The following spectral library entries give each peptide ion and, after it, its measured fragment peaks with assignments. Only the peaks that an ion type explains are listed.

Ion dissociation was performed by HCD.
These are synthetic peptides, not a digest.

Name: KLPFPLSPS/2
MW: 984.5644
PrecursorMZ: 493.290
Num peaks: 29
185.092 6 y(2)-H2O
203.103 100 y(2)
242.186 8 b(2)
245.129 3 int PF
272.124 3 y(3)-H2O
290.135 19 y(3)
292.184 2 b(5)++
298.176 4 int PLS
339.239 1 b(3)
383.237 3 b(7)-H2O++
392.242 3 b(7)++
440.768 1 b(8)++
455.266 5 int LPFP
458.313 1 a(4)
469.281 3 b(4)-NH3
482.261 3 y(5)-H2O
484.285 8 precursor-H2O++
486.308 11 b(4)
500.272 17 y(5)
542.298 10 int PFPLS
647.341 2 y(6)
668.451 1 a(6)
679.418 1 b(6)-NH3
696.445 12 b(6)
726.382 3 y(7)-H2O
744.393 8 y(7)
755.483 5 a(7)
765.467 9 b(7)-H2O
783.477 50 b(7)
Chance of being right: 99%

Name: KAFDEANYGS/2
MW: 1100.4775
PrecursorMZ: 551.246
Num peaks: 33
106.050 11 y(1)
120.081 1 imm(F)
136.076 36 imm(Y)
145.061 15 y(2)-H2O
163.072 36 y(2)
200.140 2 b(2)
221.092 5 int YG
250.119 1 int NY-CO
278.114 3 int NY
308.125 8 y(3)-H2O
326.135 14 y(3)
347.208 4 b(3)
388.683 5 b(7)++
422.168 1 y(4)-H2O
440.178 3 y(4)
461.211 1 b(8)-H2O++
461.704 1 b(8)-NH3++
462.238 3 b(4)
470.215 16 b(8)++
489.721 3 b(9)-H2O++
490.214 9 b(9)-NH3++
498.726 23 b(9)++
511.216 3 y(5)
542.242 100 precursor-H2O++
591.279 5 b(5)
662.316 6 b(6)
758.350 1 b(7)-H2O
759.336 3 b(7)-NH3
776.359 32 b(7)
922.401 2 b(8)-NH3
939.423 25 b(8)
979.419 2 b(9)-NH3
996.445 9 b(9)
Chance of being right: 99%